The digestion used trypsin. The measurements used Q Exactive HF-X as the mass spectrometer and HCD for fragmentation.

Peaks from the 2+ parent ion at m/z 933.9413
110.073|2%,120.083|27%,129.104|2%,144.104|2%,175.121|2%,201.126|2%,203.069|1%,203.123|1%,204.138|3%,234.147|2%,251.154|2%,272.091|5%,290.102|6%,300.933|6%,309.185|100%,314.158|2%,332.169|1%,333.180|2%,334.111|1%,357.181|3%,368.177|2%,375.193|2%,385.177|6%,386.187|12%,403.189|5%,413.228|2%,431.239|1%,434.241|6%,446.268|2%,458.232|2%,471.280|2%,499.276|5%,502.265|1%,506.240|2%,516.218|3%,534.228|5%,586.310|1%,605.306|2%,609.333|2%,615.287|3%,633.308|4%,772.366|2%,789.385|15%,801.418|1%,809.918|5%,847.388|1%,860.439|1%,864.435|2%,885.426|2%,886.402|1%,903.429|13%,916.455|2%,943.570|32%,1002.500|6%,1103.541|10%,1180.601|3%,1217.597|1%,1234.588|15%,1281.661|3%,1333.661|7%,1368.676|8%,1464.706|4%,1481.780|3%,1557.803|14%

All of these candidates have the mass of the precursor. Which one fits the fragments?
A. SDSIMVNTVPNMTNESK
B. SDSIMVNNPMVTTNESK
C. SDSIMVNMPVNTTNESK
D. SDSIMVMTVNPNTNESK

Option D. Matched b and y ion counts: 9 for A, 9 for B, 9 for C and 12 for D.

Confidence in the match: 0.99
Fragment ions:
y7: 789.385
y11: 1234.588
y8: 903.429
y10: 1103.541
y12: 1333.661
b4-H2O: 385.177
y9: 1002.500
b3: 290.102
b3-H2O: 272.091
b5: 534.228
b4: 403.189
y13: 1464.706
b6-H2O: 615.287
b5-H2O: 516.218
internal SIM-H2O: 314.158
a4: 375.193
y1-H2O: 129.104
y2: 234.147
y8-H2O: 885.426
internal SIM: 332.169
y8-NH3: 886.402
b8-H2O: 847.388
internal SIMV: 431.239
b2: 203.069